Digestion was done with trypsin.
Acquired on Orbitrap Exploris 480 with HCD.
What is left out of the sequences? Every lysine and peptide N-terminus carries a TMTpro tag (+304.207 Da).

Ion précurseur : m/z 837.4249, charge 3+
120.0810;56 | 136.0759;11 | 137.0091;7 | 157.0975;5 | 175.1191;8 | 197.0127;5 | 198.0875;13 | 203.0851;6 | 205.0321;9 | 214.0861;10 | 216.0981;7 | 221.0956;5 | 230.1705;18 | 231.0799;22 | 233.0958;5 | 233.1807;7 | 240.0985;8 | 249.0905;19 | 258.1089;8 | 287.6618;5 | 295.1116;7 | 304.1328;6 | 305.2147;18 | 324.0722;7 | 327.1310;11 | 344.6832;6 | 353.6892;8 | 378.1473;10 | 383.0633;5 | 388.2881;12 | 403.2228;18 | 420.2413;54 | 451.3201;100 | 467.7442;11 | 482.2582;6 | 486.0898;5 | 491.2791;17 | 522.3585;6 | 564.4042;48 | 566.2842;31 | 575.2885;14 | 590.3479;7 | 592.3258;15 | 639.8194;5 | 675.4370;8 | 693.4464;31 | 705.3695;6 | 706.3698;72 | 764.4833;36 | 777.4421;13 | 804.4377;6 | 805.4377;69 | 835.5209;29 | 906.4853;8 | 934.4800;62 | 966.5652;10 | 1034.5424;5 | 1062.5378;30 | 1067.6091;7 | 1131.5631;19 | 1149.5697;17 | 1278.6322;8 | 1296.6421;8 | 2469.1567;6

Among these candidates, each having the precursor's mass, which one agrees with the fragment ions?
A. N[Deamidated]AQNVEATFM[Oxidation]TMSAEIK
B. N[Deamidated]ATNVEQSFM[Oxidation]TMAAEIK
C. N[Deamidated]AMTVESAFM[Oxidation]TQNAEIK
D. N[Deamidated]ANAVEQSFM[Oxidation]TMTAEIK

N[Deamidated]ATNVEQSFM[Oxidation]TMAAEIK, choice B. b and y ion matches: 6 for A, 16 for B, 6 for C and 6 for D.

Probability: 0.99
Peak annotations:
mz,ion
120.0810,immonium F
198.0875,int TN-H2O
203.0851,int MA
216.0981,int TN
221.0956,int M[Oxidation]T-CO
231.0799,int M[Oxidation]T-H2O
233.0958,int TM
240.0985,int EQ-H2O
249.0905,int M[Oxidation]T
258.1089,int EQ
295.1116,int FM[Oxidation]
304.1328,int TMA
305.2147,cleaved tag
420.2413,b1
451.3201,y1
491.2791,b2
564.4042,y2
592.3258,b3
675.4370,y3-H2O
693.4464,y3
706.3698,b4
764.4833,y4
777.4421,a5
805.4377,b5
835.5209,y5
906.4853,a6
934.4800,b6
966.5652,y6
1034.5424,a7
1062.5378,b7
1067.6091,y7
1131.5631,b8-H2O
1149.5697,b8
1278.6322,b9-H2O
1296.6421,b9